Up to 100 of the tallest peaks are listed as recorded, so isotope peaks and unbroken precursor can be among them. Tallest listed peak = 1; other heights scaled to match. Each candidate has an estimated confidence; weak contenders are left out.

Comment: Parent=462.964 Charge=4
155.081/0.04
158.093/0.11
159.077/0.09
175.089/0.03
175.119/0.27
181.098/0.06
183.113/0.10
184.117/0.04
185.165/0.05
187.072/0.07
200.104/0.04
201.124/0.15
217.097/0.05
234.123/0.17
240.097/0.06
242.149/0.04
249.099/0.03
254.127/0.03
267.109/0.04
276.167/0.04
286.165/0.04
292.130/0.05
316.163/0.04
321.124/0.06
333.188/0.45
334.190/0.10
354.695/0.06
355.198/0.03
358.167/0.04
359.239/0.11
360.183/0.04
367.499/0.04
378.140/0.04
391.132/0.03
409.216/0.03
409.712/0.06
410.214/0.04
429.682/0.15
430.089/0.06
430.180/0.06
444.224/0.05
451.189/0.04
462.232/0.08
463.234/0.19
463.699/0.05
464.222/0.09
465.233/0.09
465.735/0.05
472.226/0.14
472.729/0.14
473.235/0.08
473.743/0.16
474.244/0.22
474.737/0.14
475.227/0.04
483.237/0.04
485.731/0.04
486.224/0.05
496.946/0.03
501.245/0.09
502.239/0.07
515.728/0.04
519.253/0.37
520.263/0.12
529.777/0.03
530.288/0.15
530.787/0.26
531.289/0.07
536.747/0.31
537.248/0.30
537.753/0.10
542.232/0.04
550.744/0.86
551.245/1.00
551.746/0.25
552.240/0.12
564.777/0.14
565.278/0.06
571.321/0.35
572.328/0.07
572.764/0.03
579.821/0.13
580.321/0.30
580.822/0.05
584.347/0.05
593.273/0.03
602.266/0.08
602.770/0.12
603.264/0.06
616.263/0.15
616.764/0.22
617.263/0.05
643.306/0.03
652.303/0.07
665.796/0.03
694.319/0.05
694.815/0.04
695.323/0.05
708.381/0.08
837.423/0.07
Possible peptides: no confident match
Measured neutral mass: 1847.827 Da

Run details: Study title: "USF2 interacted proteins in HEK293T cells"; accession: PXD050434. The sample is from Homo sapiens. The sample: strain: HEK293T; material: cells; genotype: overexpression of GFP-USF2; treatment: GFP-Trap pull-down (bait GFP-USF2); extract: GFP-Trap eluate. The peptides result from digestion with trypsin. Fragment spectra were generated by HCD and measured on Orbitrap Exploris 240.